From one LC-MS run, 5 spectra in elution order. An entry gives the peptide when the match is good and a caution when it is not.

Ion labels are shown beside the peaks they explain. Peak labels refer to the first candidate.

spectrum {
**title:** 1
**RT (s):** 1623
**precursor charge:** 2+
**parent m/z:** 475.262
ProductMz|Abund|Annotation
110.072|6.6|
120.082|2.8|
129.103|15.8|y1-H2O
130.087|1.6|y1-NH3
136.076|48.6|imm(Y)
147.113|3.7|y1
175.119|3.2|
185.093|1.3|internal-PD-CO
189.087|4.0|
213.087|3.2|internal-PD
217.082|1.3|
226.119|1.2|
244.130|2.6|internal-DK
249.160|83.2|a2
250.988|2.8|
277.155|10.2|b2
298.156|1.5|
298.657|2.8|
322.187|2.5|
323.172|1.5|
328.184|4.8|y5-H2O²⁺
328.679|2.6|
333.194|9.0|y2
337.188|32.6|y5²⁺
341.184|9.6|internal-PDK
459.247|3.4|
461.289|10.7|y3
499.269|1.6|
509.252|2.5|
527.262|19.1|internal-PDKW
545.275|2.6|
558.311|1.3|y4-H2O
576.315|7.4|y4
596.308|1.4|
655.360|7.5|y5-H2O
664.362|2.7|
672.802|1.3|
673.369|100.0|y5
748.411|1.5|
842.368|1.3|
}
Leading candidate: YIPDKWK
ID confidence: 0.99
Bond coverage: 5 of 6

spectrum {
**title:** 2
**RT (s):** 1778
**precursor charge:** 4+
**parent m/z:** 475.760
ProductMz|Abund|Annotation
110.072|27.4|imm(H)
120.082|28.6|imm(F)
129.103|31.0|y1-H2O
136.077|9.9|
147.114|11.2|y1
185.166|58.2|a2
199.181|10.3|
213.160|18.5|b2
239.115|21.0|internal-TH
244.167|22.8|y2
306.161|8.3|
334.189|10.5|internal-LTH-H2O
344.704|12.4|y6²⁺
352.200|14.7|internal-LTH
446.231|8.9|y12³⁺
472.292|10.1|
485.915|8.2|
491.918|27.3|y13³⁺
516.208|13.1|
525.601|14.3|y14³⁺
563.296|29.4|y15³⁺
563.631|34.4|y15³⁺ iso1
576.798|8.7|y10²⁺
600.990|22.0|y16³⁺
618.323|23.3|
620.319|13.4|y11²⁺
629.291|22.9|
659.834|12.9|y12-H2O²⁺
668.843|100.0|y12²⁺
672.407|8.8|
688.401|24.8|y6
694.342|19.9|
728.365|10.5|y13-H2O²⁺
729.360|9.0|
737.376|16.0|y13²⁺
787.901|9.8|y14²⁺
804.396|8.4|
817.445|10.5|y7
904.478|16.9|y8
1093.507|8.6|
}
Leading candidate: VLLTHPSFTSESTKQPK
ID confidence: 0.99
Bond coverage: 12 of 16

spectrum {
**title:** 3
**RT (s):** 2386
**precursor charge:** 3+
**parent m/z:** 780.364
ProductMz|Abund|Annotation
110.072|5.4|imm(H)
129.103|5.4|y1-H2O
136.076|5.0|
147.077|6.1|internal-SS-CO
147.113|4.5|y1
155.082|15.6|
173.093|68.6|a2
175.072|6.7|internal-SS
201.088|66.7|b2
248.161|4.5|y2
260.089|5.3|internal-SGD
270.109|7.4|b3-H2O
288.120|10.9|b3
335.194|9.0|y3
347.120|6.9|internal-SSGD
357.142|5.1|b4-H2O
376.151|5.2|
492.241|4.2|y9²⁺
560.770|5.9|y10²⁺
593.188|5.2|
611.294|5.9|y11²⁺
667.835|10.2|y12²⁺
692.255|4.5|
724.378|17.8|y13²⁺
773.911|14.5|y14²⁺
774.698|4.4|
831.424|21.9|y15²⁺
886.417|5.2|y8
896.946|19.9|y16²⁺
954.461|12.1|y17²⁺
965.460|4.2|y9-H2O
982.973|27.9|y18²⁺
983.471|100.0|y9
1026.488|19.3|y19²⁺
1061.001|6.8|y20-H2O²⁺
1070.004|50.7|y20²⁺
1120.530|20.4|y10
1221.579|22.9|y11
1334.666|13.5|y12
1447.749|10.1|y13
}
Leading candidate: AESSGDMDVLLTHPSFTSESTK
ID confidence: 0.99
Bond coverage: 16 of 21

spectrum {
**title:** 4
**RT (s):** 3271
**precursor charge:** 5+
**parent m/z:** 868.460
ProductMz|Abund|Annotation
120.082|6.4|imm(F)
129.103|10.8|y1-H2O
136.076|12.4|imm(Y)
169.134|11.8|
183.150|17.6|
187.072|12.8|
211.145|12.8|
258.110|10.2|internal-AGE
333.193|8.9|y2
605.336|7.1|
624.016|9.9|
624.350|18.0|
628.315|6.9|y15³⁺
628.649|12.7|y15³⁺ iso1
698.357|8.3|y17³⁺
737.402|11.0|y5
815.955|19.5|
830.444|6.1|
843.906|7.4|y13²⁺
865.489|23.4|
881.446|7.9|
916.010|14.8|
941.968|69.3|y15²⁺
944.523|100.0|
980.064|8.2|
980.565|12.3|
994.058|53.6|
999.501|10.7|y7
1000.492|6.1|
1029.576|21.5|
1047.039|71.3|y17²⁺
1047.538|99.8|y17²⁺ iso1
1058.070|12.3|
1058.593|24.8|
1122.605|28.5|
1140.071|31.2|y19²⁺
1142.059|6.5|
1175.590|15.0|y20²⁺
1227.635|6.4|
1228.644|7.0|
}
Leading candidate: (ac)-KGFTINEYTIRPLGVTGVAGEPLPVDSEKDIFDYIQWK
ID confidence: 0.55

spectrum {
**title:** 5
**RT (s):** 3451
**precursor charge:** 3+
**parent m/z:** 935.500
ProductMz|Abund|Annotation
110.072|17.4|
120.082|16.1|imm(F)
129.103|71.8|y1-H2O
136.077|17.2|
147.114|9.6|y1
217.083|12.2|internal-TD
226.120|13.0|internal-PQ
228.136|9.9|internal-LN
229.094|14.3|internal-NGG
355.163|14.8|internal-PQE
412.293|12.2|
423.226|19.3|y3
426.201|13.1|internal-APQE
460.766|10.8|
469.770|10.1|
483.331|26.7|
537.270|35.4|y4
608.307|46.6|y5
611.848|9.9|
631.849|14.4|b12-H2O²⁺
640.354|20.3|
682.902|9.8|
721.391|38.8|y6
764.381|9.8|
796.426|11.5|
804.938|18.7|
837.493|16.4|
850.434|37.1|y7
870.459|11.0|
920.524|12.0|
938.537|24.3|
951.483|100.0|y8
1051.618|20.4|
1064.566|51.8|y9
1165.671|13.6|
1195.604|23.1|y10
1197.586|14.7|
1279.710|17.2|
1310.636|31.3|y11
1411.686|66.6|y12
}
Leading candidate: KRKAPQETLNGGITDMLTELANFEK
ID confidence: 0.90
Bond coverage: 11 of 24

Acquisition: Source species: Homo sapiens. The data were collected using HCD fragmentation.